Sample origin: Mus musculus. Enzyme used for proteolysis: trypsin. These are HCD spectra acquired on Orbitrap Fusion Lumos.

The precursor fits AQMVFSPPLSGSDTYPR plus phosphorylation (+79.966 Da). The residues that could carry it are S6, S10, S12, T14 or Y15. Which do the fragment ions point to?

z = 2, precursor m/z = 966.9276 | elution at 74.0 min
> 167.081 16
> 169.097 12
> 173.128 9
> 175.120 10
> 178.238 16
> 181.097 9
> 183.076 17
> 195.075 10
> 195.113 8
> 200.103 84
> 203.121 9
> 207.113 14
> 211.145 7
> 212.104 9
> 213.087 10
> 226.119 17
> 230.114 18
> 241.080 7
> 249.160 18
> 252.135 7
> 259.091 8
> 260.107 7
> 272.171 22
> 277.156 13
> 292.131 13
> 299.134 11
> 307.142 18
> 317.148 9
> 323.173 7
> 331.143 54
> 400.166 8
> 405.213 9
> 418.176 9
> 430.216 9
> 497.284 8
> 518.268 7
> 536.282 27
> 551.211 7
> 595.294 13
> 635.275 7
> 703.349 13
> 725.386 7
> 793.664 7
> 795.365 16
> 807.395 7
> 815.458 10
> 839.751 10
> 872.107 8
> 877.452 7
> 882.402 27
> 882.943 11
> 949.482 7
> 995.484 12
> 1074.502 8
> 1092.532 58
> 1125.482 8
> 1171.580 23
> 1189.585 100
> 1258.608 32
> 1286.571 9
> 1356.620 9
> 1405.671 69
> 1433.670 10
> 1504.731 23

It is S6, and not S10, that fits y8 at 882.402, y10 at 1092.532 and y11 at 1189.585. The ions y8 at 882.402, y10 at 1092.532 and y11 at 1189.585 fit S6 and not S12. Looking at y4 at 536.282, y10 at 1092.532 and y11 at 1189.585, the match is with S6, not with T14. The location is S6: AQMVFS[+79.9663]PPLSGSDTYPR.

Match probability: 90%
Annotated peaks:
m/z 175.120: y1
m/z 183.076: b2-NH3
m/z 195.113: int PP
m/z 200.103: b2
m/z 211.145: int PL
m/z 260.107: int QM
m/z 272.171: y2
m/z 331.143: b3
m/z 430.216: b4
m/z 518.268: y4-H2O
m/z 536.282: y4
m/z 595.294: y11^2+
m/z 703.349: y13-H3PO4^2+
m/z 795.365: y7
m/z 882.402: y8
m/z 995.484: y9
m/z 1092.532: y10
m/z 1171.580: y11-H2O
m/z 1189.585: y11
m/z 1258.608: y12-H3PO4
m/z 1405.671: y13-H3PO4
m/z 1504.731: y14-H3PO4